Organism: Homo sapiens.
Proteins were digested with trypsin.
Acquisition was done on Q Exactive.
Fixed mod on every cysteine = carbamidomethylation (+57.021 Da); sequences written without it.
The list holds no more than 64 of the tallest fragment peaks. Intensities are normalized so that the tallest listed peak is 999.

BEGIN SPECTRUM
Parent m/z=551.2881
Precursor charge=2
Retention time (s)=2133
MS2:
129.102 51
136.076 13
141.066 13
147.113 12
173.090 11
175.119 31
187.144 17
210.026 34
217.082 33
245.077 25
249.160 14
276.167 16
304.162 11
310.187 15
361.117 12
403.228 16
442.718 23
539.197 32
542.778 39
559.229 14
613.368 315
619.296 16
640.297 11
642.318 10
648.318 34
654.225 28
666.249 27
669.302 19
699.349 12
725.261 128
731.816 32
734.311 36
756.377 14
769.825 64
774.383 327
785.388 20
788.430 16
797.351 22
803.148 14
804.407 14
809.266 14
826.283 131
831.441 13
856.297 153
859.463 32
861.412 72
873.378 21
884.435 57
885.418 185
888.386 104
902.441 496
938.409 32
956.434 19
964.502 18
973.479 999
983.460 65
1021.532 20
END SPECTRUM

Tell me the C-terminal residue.
Arginine [R].

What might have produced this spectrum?
KAQ(deam)CPIVER (prob. 0.90)

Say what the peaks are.
- 175.12: y1
- 304.16: y2
- 361.12: int. AQ(deam)C
- 403.23: y3
- 442.72: y7-H2O^2+
- 542.78: p-NH3^2+
- 613.37: y5
- 699.35: b6
- 756.38: y6-NH3
- 884.44: y7-H2O
- 885.42: y7-NH3
- 902.44: y7
- 973.48: y8

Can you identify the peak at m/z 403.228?
Peak m/z 403.228 -> y3: the last 3 residues (VER), charge 1+.